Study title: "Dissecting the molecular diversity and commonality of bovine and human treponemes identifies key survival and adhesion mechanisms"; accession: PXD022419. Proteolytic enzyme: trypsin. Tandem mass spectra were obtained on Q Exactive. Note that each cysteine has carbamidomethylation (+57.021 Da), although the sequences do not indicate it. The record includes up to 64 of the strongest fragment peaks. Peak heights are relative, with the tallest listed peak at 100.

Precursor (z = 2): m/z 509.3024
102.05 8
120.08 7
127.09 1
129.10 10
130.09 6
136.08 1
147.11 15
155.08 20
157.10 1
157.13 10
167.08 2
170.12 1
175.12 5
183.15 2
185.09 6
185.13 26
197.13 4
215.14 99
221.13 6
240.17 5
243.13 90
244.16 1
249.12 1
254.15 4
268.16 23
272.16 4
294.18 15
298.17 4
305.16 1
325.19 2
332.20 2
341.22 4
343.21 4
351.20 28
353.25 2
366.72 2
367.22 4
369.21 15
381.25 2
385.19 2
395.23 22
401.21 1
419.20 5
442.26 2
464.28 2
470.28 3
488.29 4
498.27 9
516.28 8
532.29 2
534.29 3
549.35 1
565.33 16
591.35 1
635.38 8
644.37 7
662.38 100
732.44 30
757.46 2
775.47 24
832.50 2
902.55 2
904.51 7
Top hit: IEIPGLTFK
Probability: 50%
Other contenders: IELPGLTFK [50%]
These differ only by I and L, which have the same mass.
Neutral mass: 1016.590 Da
Peak assignments (first sequence):
| m/z | ion |
|---|---|
| 102.05 | E immonium |
| 120.08 | F immonium |
| 127.09 | internal PG-CO |
| 129.10 | y1-H2O+ |
| 130.09 | y1-NH3+ |
| 147.11 | y1+ |
| 155.08 | internal PG |
| 215.14 | a2+ |
| 221.13 | internal TF-CO |
| 243.13 | b2+ |
| 249.12 | internal TF |
| 254.15 | internal GLT-H2O |
| 268.16 | internal IPG |
| 272.16 | internal GLT |
| 294.18 | y2+ |
| 369.21 | internal PGLT |
| 381.25 | internal IPGL |
| 395.23 | y3+ |
| 516.28 | internal PGLTF |
| 565.33 | y5+ |
| 644.37 | y6-H2O+ |
| 662.38 | y6+ |
| 757.46 | y7-H2O+ |
| 775.47 | y7+ |
| 904.51 | y8+ |